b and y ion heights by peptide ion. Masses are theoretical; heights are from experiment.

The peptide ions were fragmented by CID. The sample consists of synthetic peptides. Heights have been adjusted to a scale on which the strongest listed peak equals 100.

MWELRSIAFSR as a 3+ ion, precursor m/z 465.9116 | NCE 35
318.127 13 b2
358.681 2 b5++
402.197 2 b6++
409.219 5 y3
418.741 3 y7++
447.170 3 b3
475.283 17 y8++
480.257 19 y4
494.258 1 b8++
539.804 100 y9++
632.844 95 y10++
680.373 1 y6
803.387 1 b6

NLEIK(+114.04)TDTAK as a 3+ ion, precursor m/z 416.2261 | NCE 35
147.113 3 y1
217.616 1 y4++
218.150 2 y2
228.134 51 b2
268.140 5 y5++
319.198 13 y3
357.177 51 b3
389.209 60 y6++
407.227 29 b6++
434.225 18 y4
445.751 62 y7++
464.740 10 b7++
470.261 14 b4
510.272 100 y8++
515.264 5 b8++
535.272 58 y5
550.783 3 b9++
566.814 66 y9++
712.399 1 b5
777.410 2 y6

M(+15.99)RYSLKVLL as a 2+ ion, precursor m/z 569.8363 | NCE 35
245.186 11 y2
304.144 2 b2
344.254 2 y3
398.213 6 b6++
447.747 74 b7++
467.207 2 b3
472.349 22 y4
496.319 11 y8++
504.289 100 b8++
554.239 4 b4
667.323 33 b5
795.418 32 b6
894.487 21 b7

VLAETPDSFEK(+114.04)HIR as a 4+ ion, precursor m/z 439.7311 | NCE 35
213.160 16 b2
284.197 2 b3
334.204 1 y4++
344.186 6 y7+++
398.725 1 y5++
413.239 3 b4
414.879 38 y9+++
425.262 2 y3
448.562 4 y10+++
472.259 3 y6++
491.576 1 y11+++
514.287 3 b5
515.775 100 y7++
552.950 25 y13+++
573.289 7 y8++
621.815 22 y9++
672.339 21 y10++
726.367 1 b7
736.860 4 y11++
772.379 1 y12++